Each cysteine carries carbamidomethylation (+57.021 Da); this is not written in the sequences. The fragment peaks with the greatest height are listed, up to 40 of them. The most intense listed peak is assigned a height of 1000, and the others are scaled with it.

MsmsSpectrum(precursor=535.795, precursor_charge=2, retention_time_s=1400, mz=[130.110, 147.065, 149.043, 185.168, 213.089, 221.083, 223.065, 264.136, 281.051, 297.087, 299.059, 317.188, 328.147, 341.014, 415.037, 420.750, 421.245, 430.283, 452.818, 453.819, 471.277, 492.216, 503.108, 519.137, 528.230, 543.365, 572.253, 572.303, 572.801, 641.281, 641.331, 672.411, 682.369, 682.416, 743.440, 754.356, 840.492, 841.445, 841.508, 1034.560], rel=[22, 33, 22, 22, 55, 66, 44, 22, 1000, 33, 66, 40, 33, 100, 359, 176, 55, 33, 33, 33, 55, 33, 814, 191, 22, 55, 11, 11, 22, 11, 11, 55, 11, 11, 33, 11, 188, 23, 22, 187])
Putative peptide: (ac)-STPAEIIAAR
Certainty: very strong, 99%
Also possible: none close
Elemental formula: C46H79N13O16
Calculated mass: 1069.5768 Da
Interpreted peaks: 317.188 (y3); 430.283 (y4); 543.365 (y5); 672.411 (y6); 743.440 (y7); 840.492 (y8); 420.750 (y8++); 471.277 (y9++); 328.147 (b3); 528.230 (b5); 213.089 (b2-H2O)

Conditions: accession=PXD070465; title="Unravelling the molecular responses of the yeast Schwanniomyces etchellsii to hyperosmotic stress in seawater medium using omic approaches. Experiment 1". Experimental condition: organism: Schwanniomyces etchellsii; strain: CECT 11406; material: yeast cells. Digest: trypsin. Instrument used: TripleTOF 6600+.